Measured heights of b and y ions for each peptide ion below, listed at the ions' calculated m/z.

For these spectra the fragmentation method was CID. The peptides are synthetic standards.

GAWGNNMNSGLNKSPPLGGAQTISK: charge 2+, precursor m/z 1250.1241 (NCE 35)
- 448.277/3 [y4]
- 576.335/2 [y5]
- 647.372/1 [y6]
- 704.394/6 [y7]
- 731.293/2 [b7]
- 761.415/10 [y8]
- 827.960/2 [y17^2]
- 845.336/1 [b8]
- 874.499/2 [y9]
- 884.981/1 [y18^2]
- 898.431/2 [b18^2]
- 932.368/2 [b9]
- 950.501/2 [y19^2]
- 962.460/1 [b20^2]
- 971.552/9 [y10]
- 989.389/2 [b10]
- 1007.523/5 [y20^2]
- 1026.489/1 [b21^2]
- 1064.544/5 [y21^2]
- 1068.605/100 [y11]
- 1077.013/2 [b22^2]
- 1093.055/10 [y22^2]
- 1102.474/4 [b11]
- 1133.555/5 [b23^2]
- 1155.637/33 [y12]
- 1177.071/3 [b24^2]
- 1186.095/7 [y23^2]
- 1216.516/5 [b12]
- 1221.613/1 [y24^2]
- 1283.732/7 [y13]
- 1344.611/8 [b13]
- 1397.775/16 [y14]
- 1431.643/36 [b14]
- 1510.859/2 [y15]
- 1528.696/2 [b15]
- 1567.880/5 [y16]
- 1654.912/6 [y17]
- 1738.833/5 [b17]
- 1768.955/4 [y18]
- 1795.854/2 [b18]
- 1899.996/1 [y19]
- 1923.913/2 [b20]

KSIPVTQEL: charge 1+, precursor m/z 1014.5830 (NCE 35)
- 389.203/2 [y3]
- 426.271/9 [b4]
- 490.251/7 [y4]
- 525.340/7 [b5]
- 626.387/6 [b6]
- 686.372/100 [y6]
- 754.446/11 [b7]
- 799.456/15 [y7]
- 883.488/21 [b8]
- 886.488/2 [y8]

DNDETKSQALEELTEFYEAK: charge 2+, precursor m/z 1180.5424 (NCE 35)
- 345.104/2 [b3]
- 347.193/2 [y3]
- 474.147/4 [b4]
- 510.256/16 [y4]
- 551.754/1 [b10^2]
- 575.194/10 [b5]
- 616.276/1 [b11^2]
- 629.796/3 [y10^2]
- 657.324/35 [y5]
- 680.797/2 [b12^2]
- 686.338/3 [y11^2]
- 703.289/4 [b6]
- 721.856/2 [y12^2]
- 737.339/1 [b13^2]
- 785.885/1 [y13^2]
- 786.367/22 [y6]
- 787.863/7 [b14^2]
- 790.321/16 [b7]
- 829.401/2 [y14^2]
- 852.384/2 [b15^2]
- 887.415/40 [y7]
- 893.449/17 [y15^2]
- 918.380/13 [b8]
- 925.918/4 [b16^2]
- 943.973/37 [y16^2]
- 989.417/14 [b9]
- 1000.499/41 [y8]
- 1007.450/5 [b17^2]
- 1008.494/25 [y17^2]
- 1066.007/11 [y18^2]
- 1071.971/2 [b18^2]
- 1102.501/19 [b10]
- 1107.490/11 [b19^2]
- 1123.029/100 [y19^2]
- 1129.541/57 [y9]
- 1231.544/11 [b11]
- 1258.584/52 [y10]
- 1360.586/17 [b12]
- 1371.668/54 [y11]
- 1442.705/54 [y12]
- 1473.670/11 [b13]
- 1570.764/18 [y13]
- 1574.718/6 [b14]
- 1657.796/67 [y14]
- 1703.761/16 [b15]
- 1785.891/9 [y15]
- 1850.829/7 [b16]
- 1886.938/5 [y16]

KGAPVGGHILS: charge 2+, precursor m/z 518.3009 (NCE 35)
- 219.134/6 [y2]
- 227.145/2 [b5^2]
- 257.161/2 [b3]
- 332.218/2 [y3]
- 352.696/33 [b8^2]
- 409.238/55 [b9^2]
- 425.743/1 [y9^2]
- 453.282/4 [b5]
- 454.253/2 [y10^2]
- 465.780/100 [b10^2]
- 469.277/2 [y4]
- 510.303/17 [b6]
- 567.325/3 [b7]
- 583.320/3 [y6]
- 704.384/29 [b8]
- 779.441/6 [y8]
- 817.468/21 [b9]
- 850.478/2 [y9]
- 907.500/6 [y10]

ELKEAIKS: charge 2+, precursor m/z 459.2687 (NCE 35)
- 234.145/33 [y2]
- 243.134/13 [b2]
- 338.205/24 [y6^2]
- 342.700/2 [b6^2]
- 347.229/9 [y3]
- 371.229/15 [b3]
- 394.747/100 [y7^2]
- 406.747/47 [b7^2]
- 418.266/22 [y4]
- 500.271/4 [b4]
- 547.309/25 [y5]
- 571.309/15 [b5]
- 675.404/40 [y6]
- 684.393/31 [b6]
- 812.488/5 [b7]

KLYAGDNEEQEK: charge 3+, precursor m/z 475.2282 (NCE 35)
- 147.113/8 [y1]
- 242.186/8 [b2]
- 267.132/6 [y4^2]
- 276.155/14 [y2]
- 324.671/10 [b6^2]
- 331.653/7 [y5^2]
- 381.693/16 [b7^2]
- 388.675/24 [y6^2]
- 404.214/38 [y3]
- 405.250/23 [b3]
- 446.214/100 [b8^2]
- 476.287/1 [b4]
- 510.735/22 [b9^2]
- 533.257/84 [y4]
- 574.765/11 [b10^2]
- 591.749/7 [y10^2]
- 639.286/29 [b11^2]
- 648.335/31 [b6]
- 662.299/20 [y5]
- 762.378/9 [b7]
- 776.342/4 [y6]
- 891.369/3 [y7]

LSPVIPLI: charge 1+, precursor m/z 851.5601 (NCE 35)
- 342.239/34 [y3]
- 397.245/21 [b4]
- 455.323/6 [y4]
- 510.329/100 [b5]
- 607.381/3 [b6]
- 651.444/46 [y6]
- 720.465/23 [b7]
- 738.476/3 [y7]

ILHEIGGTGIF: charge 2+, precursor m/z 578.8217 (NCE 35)
- 166.086/8 [y1]
- 279.170/6 [y2]
- 336.192/4 [y3]
- 364.234/4 [b3]
- 437.239/4 [y4]
- 439.740/29 [b9^2]
- 465.738/10 [y9^2]
- 493.277/8 [b4]
- 494.261/4 [y5]
- 496.282/100 [b10^2]
- 522.280/2 [y10^2]
- 551.282/22 [y6]
- 606.361/27 [b5]
- 663.382/6 [b6]
- 664.366/4 [y7]
- 720.404/6 [b7]
- 793.409/4 [y8]
- 821.452/16 [b8]
- 878.473/78 [b9]
- 930.468/2 [y9]
- 991.557/67 [b10]

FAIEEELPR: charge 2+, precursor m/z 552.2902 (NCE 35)
- 175.119/4 [y1]
- 219.113/40 [b2]
- 257.653/1 [y4^2]
- 272.172/55 [y2]
- 332.197/18 [b3]
- 385.256/31 [y3]
- 386.695/5 [y6^2]
- 443.237/87 [y7^2]
- 461.239/19 [b4]
- 478.756/7 [y8^2]
- 514.298/29 [y4]
- 590.282/10 [b5]
- 643.341/61 [y5]
- 719.325/20 [b6]
- 772.384/100 [y6]
- 832.409/30 [b7]
- 885.468/69 [y7]
- 929.461/3 [b8]
- 956.505/8 [y8]

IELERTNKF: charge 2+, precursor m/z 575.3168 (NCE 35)
- 166.086/1 [y1]
- 243.134/65 [b2]
- 294.181/10 [y2]
- 333.190/1 [y5^2]
- 356.218/8 [b3]
- 371.708/14 [b6^2]
- 397.711/1 [y6^2]
- 408.224/2 [y3]
- 428.730/1 [b7^2]
- 454.253/86 [y7^2]
- 485.261/7 [b4]
- 492.777/33 [b8^2]
- 509.272/13 [y4]
- 518.775/45 [y8^2]
- 641.362/12 [b5]
- 665.373/25 [y5]
- 742.409/100 [b6]
- 794.416/20 [y6]
- 856.452/42 [b7]
- 907.500/63 [y7]
- 984.547/11 [b8]
- 1036.542/7 [y8]

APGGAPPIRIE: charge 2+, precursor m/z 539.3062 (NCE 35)
- 169.097/1 [b2]
- 226.119/1 [b3]
- 283.140/12 [b4]
- 354.177/36 [b5]
- 362.721/14 [y6^2]
- 398.240/1 [y7^2]
- 409.238/3 [b9^2]
- 417.246/4 [y3]
- 426.751/1 [y8^2]
- 451.230/4 [b6]
- 465.780/9 [b10^2]
- 503.788/41 [y10^2]
- 530.330/9 [y4]
- 627.382/11 [y5]
- 661.367/5 [b8]
- 724.435/100 [y6]
- 795.472/4 [y7]
- 817.468/2 [b9]
- 852.494/3 [y8]
- 909.515/10 [y9]

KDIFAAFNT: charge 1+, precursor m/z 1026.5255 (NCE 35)
- 357.213/3 [b3]
- 504.282/9 [b4]
- 523.251/2 [y5]
- 575.319/24 [b5]
- 646.356/48 [b6]
- 670.320/5 [y6]
- 783.404/4 [y7]
- 793.424/100 [b7]
- 898.430/2 [y8]
- 907.467/63 [b8]

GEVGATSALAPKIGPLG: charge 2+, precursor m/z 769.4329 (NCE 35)
- 286.176/2 [y3]
- 343.198/3 [y4]
- 414.198/1 [b5]
- 456.282/2 [y5]
- 515.246/11 [b6]
- 584.377/6 [y6]
- 598.356/2 [y13^2]
- 602.278/3 [b7]
- 626.848/1 [b14^2]
- 626.867/2 [y14^2]
- 673.315/10 [b8]
- 675.375/3 [b15^2]
- 676.401/4 [y15^2]
- 681.429/100 [y7]
- 731.917/13 [b16^2]
- 752.466/42 [y8]
- 786.399/12 [b9]
- 857.436/43 [b10]
- 865.551/30 [y9]
- 936.588/9 [y10]
- 954.489/1 [b11]
- 1023.620/10 [y11]
- 1082.584/1 [b12]
- 1124.667/7 [y12]
- 1195.704/6 [y13]
- 1252.726/3 [y14]